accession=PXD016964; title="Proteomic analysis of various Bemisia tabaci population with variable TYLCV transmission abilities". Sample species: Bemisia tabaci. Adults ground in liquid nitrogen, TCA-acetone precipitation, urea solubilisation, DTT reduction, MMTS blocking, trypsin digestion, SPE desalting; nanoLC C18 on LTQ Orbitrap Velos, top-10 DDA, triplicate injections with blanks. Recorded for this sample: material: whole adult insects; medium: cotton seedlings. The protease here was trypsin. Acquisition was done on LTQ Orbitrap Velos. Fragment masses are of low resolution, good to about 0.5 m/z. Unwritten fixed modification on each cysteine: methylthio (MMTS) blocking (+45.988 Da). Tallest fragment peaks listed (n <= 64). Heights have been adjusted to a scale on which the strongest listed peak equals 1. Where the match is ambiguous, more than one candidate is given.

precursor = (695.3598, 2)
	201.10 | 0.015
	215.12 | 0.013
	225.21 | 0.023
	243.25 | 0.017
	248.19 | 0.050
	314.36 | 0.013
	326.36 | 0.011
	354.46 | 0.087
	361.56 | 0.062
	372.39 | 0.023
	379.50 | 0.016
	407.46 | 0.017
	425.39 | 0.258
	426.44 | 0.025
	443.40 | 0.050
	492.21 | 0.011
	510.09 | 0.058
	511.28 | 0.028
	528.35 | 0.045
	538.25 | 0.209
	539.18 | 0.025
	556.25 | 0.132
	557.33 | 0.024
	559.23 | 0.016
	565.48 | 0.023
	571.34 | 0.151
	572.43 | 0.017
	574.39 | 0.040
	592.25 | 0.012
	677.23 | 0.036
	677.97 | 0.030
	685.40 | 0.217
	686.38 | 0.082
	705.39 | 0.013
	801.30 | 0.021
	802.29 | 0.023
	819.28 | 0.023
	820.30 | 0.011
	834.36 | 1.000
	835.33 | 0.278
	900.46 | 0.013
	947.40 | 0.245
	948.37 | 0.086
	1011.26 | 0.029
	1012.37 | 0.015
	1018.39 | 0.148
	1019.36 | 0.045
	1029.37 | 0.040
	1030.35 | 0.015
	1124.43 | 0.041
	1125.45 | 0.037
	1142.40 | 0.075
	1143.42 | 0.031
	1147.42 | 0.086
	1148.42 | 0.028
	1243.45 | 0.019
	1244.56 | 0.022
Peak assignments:
- 248.19: y2
- 571.34: y5
- 685.40: y6
- 834.36: y7
- 947.40: y8
- 1018.39: y9
- 1147.42: y10
- 574.39: y10++
- 443.40: b4
- 556.25: b5
- 819.28: b7
- 1029.37: b9
- 1142.40: b10
- 225.21: b2-H2O
- 425.39: b4-H2O
- 538.25: b5-H2O
- 801.30: b7-H2O
- 802.29: b7-NH3
- 1124.43: b10-H2O
- 528.35: a5
- 677.23: a6
- 426.44: b4-H2O iso1
- 539.18: b5-H2O iso1
- 557.33: b5 iso1
- 572.43: y5 iso1
- 820.30: b7 iso1
- 835.33: y7 iso1
- 948.37: y8 iso1
- 1019.36: y9 iso1
- 1030.35: b9 iso1
- 1143.42: b10 iso1
- 1148.42: y10 iso1
Likeliest peptide: ELEALCNPIITK (near certain, 99%)
PTMs: only the fixed ones
Elemental formula: C60H104N14O19S2
Mass error: +0.5 ppm
Cleavages seen: 8 of 11
Taxon: Bemisia tabaci
Measured neutral mass: 1388.705 Da
Stretches of unproven order: E1-L2, P8-I9, T11-K12